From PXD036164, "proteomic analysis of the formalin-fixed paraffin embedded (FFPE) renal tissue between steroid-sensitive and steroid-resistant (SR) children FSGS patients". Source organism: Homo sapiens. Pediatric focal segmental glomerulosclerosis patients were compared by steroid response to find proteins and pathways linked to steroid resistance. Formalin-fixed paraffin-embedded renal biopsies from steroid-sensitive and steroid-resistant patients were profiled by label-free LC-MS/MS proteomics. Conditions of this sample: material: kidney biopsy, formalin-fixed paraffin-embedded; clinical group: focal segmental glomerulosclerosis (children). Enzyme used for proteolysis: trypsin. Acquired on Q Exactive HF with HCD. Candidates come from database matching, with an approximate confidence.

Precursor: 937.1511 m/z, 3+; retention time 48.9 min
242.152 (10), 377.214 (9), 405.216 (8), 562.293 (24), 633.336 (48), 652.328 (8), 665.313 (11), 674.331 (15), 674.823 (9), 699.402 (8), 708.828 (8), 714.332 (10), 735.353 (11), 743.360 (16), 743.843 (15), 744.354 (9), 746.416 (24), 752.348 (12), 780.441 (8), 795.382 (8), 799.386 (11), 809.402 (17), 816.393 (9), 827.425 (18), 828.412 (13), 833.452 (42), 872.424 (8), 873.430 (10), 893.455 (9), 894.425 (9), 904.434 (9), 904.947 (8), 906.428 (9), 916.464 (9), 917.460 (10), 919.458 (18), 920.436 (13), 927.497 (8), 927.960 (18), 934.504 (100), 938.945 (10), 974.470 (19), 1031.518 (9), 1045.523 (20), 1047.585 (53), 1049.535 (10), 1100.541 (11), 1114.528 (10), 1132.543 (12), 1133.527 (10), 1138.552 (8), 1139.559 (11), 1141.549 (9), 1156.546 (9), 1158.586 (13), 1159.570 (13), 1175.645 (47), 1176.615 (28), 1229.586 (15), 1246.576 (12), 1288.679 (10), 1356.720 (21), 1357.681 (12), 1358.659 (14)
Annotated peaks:
y9 934.504
y10 1047.585
y6 633.336
y11 1175.645
y8 833.452
y7 746.416
y5 562.293
b9 1045.523
b8 974.470
b7-H2O 809.402
b12++ 674.331
b11 1246.576
b10 1132.543
b14-H2O++ 752.348
b12-H2O++ 665.313
int LQ 242.152
b6 714.332
b10-H2O 1114.528
y9-NH3 917.460
y3 377.214
b13-H2O++ 708.828
Peptide call: FAAEH[+57.0215]TIFASNTSSLQITSIANATTR - 0.45 / [+57.0215]-FAAEHTIFASNTSSLQITSIANATTR - 0.15 / FAAE[+57.0215]HTIFASNTSSLQITSIANATTR - 0.05
Localization is not certain.